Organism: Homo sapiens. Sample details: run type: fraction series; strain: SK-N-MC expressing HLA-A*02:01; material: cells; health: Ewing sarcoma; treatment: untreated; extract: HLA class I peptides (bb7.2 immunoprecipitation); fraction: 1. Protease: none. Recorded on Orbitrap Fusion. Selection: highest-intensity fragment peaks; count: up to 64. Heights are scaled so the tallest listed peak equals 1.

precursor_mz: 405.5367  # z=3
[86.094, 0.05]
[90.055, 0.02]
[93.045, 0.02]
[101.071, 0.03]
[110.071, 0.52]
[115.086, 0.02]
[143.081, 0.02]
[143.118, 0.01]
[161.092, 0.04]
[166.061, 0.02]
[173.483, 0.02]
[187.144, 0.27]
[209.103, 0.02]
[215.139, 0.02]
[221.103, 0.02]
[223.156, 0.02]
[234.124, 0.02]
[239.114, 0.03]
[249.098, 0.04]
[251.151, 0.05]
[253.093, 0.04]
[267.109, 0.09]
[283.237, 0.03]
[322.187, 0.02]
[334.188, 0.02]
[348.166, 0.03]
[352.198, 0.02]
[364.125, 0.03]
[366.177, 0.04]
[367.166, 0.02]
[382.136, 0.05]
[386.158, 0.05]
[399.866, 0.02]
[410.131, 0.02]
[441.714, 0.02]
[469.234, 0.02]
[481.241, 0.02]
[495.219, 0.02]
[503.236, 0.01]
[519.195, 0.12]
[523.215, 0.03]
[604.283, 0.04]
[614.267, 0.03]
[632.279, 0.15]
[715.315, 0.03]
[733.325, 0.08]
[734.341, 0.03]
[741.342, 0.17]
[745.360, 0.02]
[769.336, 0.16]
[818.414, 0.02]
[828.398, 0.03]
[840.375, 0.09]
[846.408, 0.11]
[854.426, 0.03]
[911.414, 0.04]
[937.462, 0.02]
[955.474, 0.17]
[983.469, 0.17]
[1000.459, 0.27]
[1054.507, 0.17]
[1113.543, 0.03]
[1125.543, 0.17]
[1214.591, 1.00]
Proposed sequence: TIHEHDLHAAA, confident, 99%
Mods: none
Chemical formula: C52H79N17O17
Calculated mass: 1213.5840 Da
Share of listed intensity explained: 77%
Bond coverage: 9 of 10
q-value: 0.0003
Protein's organism: Homo sapiens
Order taken from the database: H5-D6
Matched peaks: y1 +A 90.055, y2 +A 161.092, y9 1000.459, y10 +I 1113.543, b2 +TI 215.139, b3 +H 352.198, b4 +E 481.241, b6 +HD 733.325, b6^2 367.166, b7 +L 846.408, b8 +H 983.469, b9 +A 1054.507, b10 +A 1125.543, y2-H2O 143.081, b3-H2O 334.188, b6-H2O 715.315, b7-H2O 828.398, a2 187.144, a7 818.414, a8 955.474, precursor 1214.591, int(HA) 209.103, int(IH-CO) 223.156, int(HE-CO) 239.114, int(HE-H2O) 249.098, int(IH) 251.151, int(HD) 253.093, int(HE) 267.109, int(LHA) 322.187, int(EHD-H2O) 364.125, int(HDL) 366.177, int(EHD) 382.136, int(EHDL) 495.219, int(HDLH) 503.236, int(HEHD) 519.195, imm. L/I 86.094, imm. H 110.071